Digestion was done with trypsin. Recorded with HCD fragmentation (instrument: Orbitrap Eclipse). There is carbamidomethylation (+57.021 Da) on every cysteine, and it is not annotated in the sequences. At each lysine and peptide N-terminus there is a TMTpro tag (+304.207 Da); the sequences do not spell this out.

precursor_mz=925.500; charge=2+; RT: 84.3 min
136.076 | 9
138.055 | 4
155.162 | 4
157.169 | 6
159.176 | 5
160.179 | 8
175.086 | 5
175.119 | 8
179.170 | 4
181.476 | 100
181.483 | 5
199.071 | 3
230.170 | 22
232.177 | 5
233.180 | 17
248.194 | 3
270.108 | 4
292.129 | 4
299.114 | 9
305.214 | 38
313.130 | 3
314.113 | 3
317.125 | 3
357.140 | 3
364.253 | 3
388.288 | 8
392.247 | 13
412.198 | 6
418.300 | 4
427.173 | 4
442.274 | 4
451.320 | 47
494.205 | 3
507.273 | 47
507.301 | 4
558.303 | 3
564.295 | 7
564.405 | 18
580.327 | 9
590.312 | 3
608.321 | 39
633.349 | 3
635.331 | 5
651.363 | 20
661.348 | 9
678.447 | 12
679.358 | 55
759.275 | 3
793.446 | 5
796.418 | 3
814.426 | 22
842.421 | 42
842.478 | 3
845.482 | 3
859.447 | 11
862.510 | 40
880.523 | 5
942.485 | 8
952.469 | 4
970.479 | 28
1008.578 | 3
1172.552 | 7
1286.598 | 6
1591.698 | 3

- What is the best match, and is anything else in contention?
  SDTAYQW[Oxidation]NLK (fairly confident, 90%)

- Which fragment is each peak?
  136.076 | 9 imm. Y
138.055 | 4 unknown
155.162 | 4 unknown
157.169 | 6 unknown
159.176 | 5 unknown
160.179 | 8 unknown
175.086 | 5 unknown
175.119 | 8 unknown
179.170 | 4 unknown
181.476 | 100 unknown
181.483 | 5 unknown
199.071 | 3 unknown
230.170 | 22 unknown
232.177 | 5 unknown
233.180 | 17 unknown
248.194 | 3 unknown
270.108 | 4 unknown
292.129 | 4 internal YQ
299.114 | 9 unknown
305.214 | 38 intact tag
313.130 | 3 unknown
314.113 | 3 unknown
317.125 | 3 internal W[Oxidation]N
357.140 | 3 unknown
364.253 | 3 a1
388.288 | 8 unknown
392.247 | 13 b1
412.198 | 6 unknown
418.300 | 4 unknown
427.173 | 4 unknown
442.274 | 4 unknown
451.320 | 47 y1
494.205 | 3 internal YQW[Oxidation]
507.273 | 47 b2
507.301 | 4 unknown
558.303 | 3 unknown
564.295 | 7 unknown
564.405 | 18 y2
580.327 | 9 a3
590.312 | 3 b3-H2O
608.321 | 39 b3
633.349 | 3 unknown
635.331 | 5 unknown
651.363 | 20 a4
661.348 | 9 b4-H2O
678.447 | 12 y3
679.358 | 55 b4
759.275 | 3 unknown
793.446 | 5 unknown
796.418 | 3 unknown
814.426 | 22 a5
842.421 | 42 b5
842.478 | 3 unknown
845.482 | 3 unknown
859.447 | 11 unknown
862.510 | 40 y4-H2O
880.523 | 5 y4
942.485 | 8 a6
952.469 | 4 b6-H2O
970.479 | 28 b6
1008.578 | 3 y5
1172.552 | 7 b7
1286.598 | 6 b8
1591.698 | 3 unknown

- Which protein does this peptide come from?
  Oligodendrocyte-myelin glycoprotein (OMG, P23515, Homo sapiens), residues 117 to 126 (not unique: other genes encoding it, 1).

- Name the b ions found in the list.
  b1, b2, b3, b4, b5, b6, b7 and b8.

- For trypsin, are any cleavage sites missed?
  None were missed.

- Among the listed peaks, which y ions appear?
  y1, y2, y3, y4 and y5.